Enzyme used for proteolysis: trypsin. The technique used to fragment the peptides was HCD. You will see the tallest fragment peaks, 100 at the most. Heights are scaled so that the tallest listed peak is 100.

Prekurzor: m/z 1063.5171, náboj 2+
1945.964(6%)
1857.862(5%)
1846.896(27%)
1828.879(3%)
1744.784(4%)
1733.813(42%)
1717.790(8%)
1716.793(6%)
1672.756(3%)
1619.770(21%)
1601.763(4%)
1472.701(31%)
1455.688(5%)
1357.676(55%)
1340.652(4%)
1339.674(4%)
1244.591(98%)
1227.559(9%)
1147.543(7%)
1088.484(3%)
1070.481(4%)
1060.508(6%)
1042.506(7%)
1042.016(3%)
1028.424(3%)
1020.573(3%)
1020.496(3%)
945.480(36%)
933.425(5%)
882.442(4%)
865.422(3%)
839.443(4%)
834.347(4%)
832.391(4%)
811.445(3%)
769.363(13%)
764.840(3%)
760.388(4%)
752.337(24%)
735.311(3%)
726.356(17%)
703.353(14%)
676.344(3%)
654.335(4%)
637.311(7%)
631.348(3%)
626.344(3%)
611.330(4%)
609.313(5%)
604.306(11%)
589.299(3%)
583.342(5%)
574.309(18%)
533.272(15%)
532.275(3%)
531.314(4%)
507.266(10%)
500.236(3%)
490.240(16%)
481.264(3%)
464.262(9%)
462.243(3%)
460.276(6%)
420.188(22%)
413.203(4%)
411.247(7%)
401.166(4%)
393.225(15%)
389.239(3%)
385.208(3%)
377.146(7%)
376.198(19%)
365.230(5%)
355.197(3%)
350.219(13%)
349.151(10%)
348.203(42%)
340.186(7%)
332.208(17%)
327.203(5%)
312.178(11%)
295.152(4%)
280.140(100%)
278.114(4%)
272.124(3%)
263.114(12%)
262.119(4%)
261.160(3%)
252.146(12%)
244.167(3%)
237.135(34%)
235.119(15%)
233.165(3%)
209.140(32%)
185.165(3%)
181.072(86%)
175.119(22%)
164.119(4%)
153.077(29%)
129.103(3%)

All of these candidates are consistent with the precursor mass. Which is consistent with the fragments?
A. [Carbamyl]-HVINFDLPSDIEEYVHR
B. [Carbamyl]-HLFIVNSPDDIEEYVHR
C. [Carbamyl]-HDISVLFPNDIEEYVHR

[Carbamyl]-HVINFDLPSDIEEYVHR (A).

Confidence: very high, 99%
Peak labels:
  175.119 y1
  312.178 y2
  411.247 y3
  574.309 y4
  703.353 y5
  832.391 y6
  945.480 y7
  1060.508 y8
  1147.543 y9
  1244.591 y10
  1357.676 y11
  1472.701 y12
  1619.770 y13
  1733.813 y14
  1846.896 y15
  1945.964 y16
  181.072 b1
  280.140 b2
  393.225 b3
  507.266 b4
  654.335 b5
  769.363 b6
  882.442 b7
  295.152 y2-NH3
  1227.559 y10-NH3
  1339.674 y11-H2O
  1340.652 y11-NH3
  1455.688 y12-NH3
  1601.763 y13-H2O
  1716.793 y14-NH3
  1828.879 y15-H2O
  490.240 b4-NH3
  637.311 b5-NH3
  752.337 b6-NH3
  865.422 b7-NH3
  153.077 a1
  252.146 a2
  365.230 a3
  626.344 a5
  209.140 int(VH-CO)
  237.135 int(VH)
  262.119 int(NF)
  327.203 int(VIN)
  377.146 int(NFD)
  413.203 int(DLPS)
  1717.790 y14-NH3 iso1